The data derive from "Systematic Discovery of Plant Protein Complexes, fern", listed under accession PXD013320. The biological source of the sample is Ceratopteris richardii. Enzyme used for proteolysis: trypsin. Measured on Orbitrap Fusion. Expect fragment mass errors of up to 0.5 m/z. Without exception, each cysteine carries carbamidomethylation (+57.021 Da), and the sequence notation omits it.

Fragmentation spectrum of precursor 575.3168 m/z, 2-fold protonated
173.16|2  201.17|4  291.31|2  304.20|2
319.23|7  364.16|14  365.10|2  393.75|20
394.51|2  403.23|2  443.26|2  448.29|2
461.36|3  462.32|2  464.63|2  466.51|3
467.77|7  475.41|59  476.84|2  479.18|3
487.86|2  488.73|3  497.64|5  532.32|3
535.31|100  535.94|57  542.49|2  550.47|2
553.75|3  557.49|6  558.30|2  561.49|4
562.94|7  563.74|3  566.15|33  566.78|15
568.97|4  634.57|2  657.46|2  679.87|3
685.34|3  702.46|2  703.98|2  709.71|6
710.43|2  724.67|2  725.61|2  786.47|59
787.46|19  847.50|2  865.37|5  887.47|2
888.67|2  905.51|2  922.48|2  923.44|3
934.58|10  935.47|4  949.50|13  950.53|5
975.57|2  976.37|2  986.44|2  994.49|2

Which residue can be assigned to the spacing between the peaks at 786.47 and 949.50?
The spacing of 163.03 matches tyrosine (Y), whose residue mass is 163.06.

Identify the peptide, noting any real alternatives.
SLYPQSSLVR
Assignment confidence: near certain, 98%

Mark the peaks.
y7 786.47
y7++ 393.75
y8 949.50
y8++ 475.41
b2 201.17
b3 364.16
b4 461.36
b9 975.57
b4-H2O 443.26
a2 173.16
precursor-H2O++ 566.15
b3 iso1 365.10
y7 iso1 787.46
y8 iso1 950.53

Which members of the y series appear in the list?
y7 and y8.

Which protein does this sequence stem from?
AB hydrolase-1 domain-containing protein (KP509_20G060200, A0A8T2SHV1), residues 180 to 189.

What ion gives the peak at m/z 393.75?
m/z: 393.75 | Ion: y7++ | Description: the last 7 residues (PQSSLVR), charge 2+